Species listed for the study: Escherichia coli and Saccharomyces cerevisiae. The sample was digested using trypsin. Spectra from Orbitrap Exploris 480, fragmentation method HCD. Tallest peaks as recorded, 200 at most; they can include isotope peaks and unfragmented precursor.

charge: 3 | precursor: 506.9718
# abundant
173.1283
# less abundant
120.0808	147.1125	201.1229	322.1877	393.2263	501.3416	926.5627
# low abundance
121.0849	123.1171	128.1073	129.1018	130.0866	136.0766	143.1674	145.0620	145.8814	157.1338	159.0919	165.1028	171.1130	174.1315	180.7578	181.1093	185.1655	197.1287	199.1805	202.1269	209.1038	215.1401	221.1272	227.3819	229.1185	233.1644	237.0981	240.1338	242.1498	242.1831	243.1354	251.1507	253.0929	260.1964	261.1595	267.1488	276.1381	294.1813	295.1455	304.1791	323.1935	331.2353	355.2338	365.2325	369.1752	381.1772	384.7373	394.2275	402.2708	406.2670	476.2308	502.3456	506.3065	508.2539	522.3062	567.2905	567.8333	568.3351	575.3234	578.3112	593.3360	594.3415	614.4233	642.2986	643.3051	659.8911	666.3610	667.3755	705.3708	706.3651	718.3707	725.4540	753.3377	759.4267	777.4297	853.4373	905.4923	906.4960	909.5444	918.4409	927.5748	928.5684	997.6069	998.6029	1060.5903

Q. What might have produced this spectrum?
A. SLALHAPSQIVAAIK
ID confidence: 0.99
Not ruled out: n/a

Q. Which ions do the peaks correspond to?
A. 147.11 (y1) | 260.20 (y2) | 331.24 (y3) | 402.27 (y4) | 501.34 (y5) | 614.42 (y6) | 926.56 (y9) | 997.61 (y10) | 567.83 (y11++) | 659.89 (y13++) | 201.12 (b2) | 522.31 (b5) | 593.34 (b6) | 777.43 (b8) | 905.49 (b9) | 129.10 (y1-H2O) | 130.09 (y1-NH3) | 725.45 (y7-NH3) | 909.54 (y9-NH3) | 575.32 (b6-H2O) | 759.43 (b8-H2O) | 173.13 (a2) | 171.11 (int. VA) | 181.11 (int. HA-CO) | 209.10 (int. HA) | 242.15 (int. QI) | 251.15 (int. LH) | 322.19 (int. ALH) | 355.23 (int. IVAA) | 393.23 (int. ALHA) | 174.13 (a2 13C) | 202.13 (b2 13C) | 323.19 (int. ALH 13C) | 394.23 (int. ALHA 13C) | 502.35 (y5 13C) | 568.34 (y11++ 13C) | 594.34 (b6 13C) | 906.50 (b9 13C) | 998.60 (y10 13C)

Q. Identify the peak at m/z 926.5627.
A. The annotation at m/z 926.5627 is y9, which stands for the last 9 residues (PSQIVAAIK), charge 1+.

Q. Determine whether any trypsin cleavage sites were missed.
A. No site was missed.

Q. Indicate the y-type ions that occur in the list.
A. y1, y2, y3, y4, y5, y6, y9, y10, y11 and y13.

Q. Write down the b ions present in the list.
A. b2, b5, b6, b8 and b9.